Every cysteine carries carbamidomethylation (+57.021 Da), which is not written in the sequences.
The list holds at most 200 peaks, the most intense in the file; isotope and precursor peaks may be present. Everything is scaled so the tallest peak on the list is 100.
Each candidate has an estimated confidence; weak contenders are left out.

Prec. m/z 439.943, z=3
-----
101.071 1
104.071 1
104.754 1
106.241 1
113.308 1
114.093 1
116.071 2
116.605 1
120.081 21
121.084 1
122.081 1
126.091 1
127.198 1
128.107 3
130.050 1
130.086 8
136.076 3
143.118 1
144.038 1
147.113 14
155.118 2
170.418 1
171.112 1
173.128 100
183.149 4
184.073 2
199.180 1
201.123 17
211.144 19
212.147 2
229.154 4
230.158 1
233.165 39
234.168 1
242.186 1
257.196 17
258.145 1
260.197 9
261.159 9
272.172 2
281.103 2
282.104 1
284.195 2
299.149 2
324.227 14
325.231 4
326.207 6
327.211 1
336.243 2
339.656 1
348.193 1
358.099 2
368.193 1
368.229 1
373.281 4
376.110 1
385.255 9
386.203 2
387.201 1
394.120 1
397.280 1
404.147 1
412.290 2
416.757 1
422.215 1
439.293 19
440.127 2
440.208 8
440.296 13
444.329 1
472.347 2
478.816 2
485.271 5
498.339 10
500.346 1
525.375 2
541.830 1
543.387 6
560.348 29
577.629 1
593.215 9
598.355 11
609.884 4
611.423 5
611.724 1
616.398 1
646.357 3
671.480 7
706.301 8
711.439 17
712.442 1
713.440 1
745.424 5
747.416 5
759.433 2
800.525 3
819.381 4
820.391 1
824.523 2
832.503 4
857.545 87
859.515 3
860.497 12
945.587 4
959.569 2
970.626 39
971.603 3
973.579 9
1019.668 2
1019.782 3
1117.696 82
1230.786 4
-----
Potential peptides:
- SLFIGEKAVLLK [firm, 99%]
Modifications: none
Protein: RNA-binding protein 34 (RBM34, P42696)
Order taken from the database: none
Assigned peaks: 120.081: imm. F, 121.084: imm. F M+1, 130.086: y1-NH3, 143.118: int IG-CO, 147.113: y1, 171.112: int IG, 173.128: a2, 201.123: b2, 233.165: int LF-CO, 234.168: int LF-CO M+1, 242.186: y2-H2O, 258.145: int EK, 260.197: y2, 261.159: int LF, 284.195: int AVL, 336.243: y6++, 348.193: b3, 373.281: y3, 386.203: int GEKA, 397.280: int AVLL, 412.290: int KAVL, 472.347: y4, 543.387: y5, 671.480: y6, 800.525: y7, 857.545: y8, 970.626: y9, 1117.696: y10, 1230.786: y11

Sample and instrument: The origin of the sample is Homo sapiens. The sample: strain: Jurkat; material: cells; health: T-cell acute lymphoblastic leukemia; treatment: lysis with Triton X-100; dose: 0.113% (w/v); detergent concentration: high relative to critical micelle concentration; extract: HLA class I immunoprecipitation (W6/32); fraction: pooled odd fractions. The peptides were analyzed without enzymatic digestion. MS/MS acquired on Orbitrap Fusion Lumos.